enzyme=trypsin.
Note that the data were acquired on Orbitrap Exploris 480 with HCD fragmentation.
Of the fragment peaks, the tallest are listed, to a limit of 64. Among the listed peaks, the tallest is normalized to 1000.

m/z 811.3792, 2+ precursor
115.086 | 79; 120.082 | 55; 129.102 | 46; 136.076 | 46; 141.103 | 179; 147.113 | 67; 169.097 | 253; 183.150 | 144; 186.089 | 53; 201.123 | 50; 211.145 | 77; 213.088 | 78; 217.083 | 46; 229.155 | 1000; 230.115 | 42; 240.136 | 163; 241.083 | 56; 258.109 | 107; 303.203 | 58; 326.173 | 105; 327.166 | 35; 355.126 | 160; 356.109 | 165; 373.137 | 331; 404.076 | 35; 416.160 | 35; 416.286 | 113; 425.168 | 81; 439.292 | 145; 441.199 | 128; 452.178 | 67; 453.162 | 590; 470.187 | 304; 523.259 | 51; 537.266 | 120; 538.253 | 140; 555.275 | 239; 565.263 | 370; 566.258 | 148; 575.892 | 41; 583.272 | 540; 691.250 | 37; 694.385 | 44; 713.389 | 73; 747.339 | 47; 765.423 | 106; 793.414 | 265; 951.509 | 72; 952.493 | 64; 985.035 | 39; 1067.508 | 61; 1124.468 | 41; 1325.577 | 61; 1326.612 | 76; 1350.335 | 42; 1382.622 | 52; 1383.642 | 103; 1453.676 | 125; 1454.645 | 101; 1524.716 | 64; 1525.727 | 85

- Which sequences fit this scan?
  PAAGGSDDWAYDLGVK
Posterior probability: 99%

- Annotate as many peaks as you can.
  y1+ +K = 147.113, y3+ +GV = 303.203, y4+ +L = 416.286, y6+ +YD = 694.385, y7+ +A = 765.423, y8+ +W = 951.509, y12+ = 1325.577, y13+ +G = 1382.622, y14+ +A = 1453.676, y15+ +A = 1524.716, b2+ +PA = 169.097, b3+ +A = 240.136, y1-H2O+ = 129.102, y2-NH3+ = 229.155, a2+ = 141.103, AGG internal = 186.089, immonium Y = 136.076, y15+ isotope = 1525.727

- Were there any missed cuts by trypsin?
  No missed cleavages.

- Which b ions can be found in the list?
  b2 and b3.